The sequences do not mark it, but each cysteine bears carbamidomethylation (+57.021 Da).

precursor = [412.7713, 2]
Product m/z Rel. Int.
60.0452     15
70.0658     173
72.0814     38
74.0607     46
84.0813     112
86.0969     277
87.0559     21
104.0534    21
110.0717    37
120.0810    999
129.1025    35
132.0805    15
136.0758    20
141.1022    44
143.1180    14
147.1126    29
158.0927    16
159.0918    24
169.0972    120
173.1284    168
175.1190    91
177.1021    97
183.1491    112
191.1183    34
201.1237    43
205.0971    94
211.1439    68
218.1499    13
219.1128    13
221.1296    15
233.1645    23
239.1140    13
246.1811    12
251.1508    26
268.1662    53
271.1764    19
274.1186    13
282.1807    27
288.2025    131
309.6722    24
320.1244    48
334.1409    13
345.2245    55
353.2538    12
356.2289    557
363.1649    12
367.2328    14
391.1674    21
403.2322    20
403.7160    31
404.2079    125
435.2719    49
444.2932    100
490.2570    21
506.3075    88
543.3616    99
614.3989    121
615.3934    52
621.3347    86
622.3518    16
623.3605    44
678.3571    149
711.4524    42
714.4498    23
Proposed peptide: LPAVVGIR, 99%
PTMs: none
Calculated monoisotopic mass: 823.5280 Da
Precursor mass error: +0.1 ppm
Bonds covered: 7 of 7
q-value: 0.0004
Species: Psylliodes chrysocephalus
Observed mass: 823.528 Da
Residues whose order the peaks leave open: none
Marked peaks:
70.07  Imm-P
72.08  Imm-V
86.10  Imm-L/I
158.09  y1-NH3
175.12  y1
183.15  a2
211.14  b2
268.17  int PAV
271.18  y2-NH3
282.18  b3
288.20  y2
345.22  y3
356.23  y7++
367.23  int PAVV
444.29  y4
543.36  y5
614.40  y6
711.45  y7

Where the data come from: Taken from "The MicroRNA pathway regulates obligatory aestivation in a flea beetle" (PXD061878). Sample species: Psylliodes chrysocephalus. The sample: material: whole body, adult females (pool of 4). Peptides were produced with trypsin as the protease. Instrument and fragmentation method: Q Exactive, HCD.